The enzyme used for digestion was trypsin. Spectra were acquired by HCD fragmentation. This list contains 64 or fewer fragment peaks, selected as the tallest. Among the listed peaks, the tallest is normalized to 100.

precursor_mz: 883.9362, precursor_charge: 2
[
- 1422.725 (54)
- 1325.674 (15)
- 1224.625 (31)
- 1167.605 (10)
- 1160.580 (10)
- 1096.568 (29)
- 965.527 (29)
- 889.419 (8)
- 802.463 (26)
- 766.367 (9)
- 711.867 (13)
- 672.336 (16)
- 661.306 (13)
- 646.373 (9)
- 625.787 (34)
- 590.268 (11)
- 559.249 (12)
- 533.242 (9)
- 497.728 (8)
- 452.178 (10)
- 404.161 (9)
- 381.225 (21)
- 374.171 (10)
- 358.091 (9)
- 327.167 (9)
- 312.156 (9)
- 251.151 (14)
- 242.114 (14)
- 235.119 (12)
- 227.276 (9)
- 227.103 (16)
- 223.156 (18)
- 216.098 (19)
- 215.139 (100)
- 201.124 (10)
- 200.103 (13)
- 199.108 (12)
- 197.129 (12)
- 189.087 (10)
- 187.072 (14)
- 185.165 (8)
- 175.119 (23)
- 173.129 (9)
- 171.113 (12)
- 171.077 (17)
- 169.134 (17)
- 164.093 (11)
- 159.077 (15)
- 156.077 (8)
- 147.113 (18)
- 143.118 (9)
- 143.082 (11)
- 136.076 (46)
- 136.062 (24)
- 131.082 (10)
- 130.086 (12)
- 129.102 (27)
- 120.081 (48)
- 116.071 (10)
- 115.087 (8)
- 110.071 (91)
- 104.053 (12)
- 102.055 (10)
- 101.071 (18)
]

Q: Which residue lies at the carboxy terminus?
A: R, that is, arginine.

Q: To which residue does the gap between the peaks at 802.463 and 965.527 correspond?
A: The two peaks differ by 163.064; this matches tyrosine (Y), residue mass 163.063.

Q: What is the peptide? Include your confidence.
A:
1. SAGEPTGAMYGVLNMLR 0.99

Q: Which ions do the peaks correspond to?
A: 1422.725 = y13 | 136.076 = Y immonium | 1224.625 = y11 | 965.527 = y8 | 1096.568 = y9 | 802.463 = y7 | 175.119 = y1 | 216.098 = b3 | 159.077 = b2 | 1325.674 = y12 | 711.867 = y13++ | 104.053 = M immonium | 131.082 = a2 | 1167.605 = y10 | 102.055 = E immonium | 646.373 = y5 | 327.167 = int PTGA

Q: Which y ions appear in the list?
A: y1, y5, y7, y8, y9, y10, y11, y12 and y13.

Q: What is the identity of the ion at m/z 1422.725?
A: For m/z 1422.725, the assignment is y13: the last 13 residues (PTGAMYGVLNMLR), charge 1+.